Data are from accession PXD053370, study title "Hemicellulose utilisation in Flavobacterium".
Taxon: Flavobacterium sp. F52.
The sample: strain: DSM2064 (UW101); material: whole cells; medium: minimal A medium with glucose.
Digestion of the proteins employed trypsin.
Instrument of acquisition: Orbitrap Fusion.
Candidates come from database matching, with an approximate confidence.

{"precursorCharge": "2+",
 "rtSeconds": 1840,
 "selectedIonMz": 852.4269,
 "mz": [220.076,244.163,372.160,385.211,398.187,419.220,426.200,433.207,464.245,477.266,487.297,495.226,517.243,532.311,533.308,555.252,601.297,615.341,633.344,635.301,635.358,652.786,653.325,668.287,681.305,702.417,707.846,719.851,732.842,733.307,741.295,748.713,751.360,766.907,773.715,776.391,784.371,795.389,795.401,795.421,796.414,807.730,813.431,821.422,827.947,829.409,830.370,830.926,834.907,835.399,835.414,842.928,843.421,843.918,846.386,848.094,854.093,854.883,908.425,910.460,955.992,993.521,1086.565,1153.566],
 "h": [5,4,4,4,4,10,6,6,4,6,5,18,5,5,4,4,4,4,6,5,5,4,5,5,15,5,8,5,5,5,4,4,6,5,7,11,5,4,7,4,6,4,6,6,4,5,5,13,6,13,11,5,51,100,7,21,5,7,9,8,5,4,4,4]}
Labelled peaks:
  843.918 precursor-NH3²⁺
  843.421 precursor-H2O²⁺
  495.226 b5
  681.305 b6
  776.391 b7-H2O
  419.220 y4
  908.425 b8
  910.460 y8
  796.414 y7
  633.344 y6
  532.311 y5
  372.160 int. NAW
  615.341 y6-H2O
Best match: HTANAWLNYTIQSGK (confident, 99%)
Modified residues: none
Formula: C76H114N22O23
Matched intensity: 45%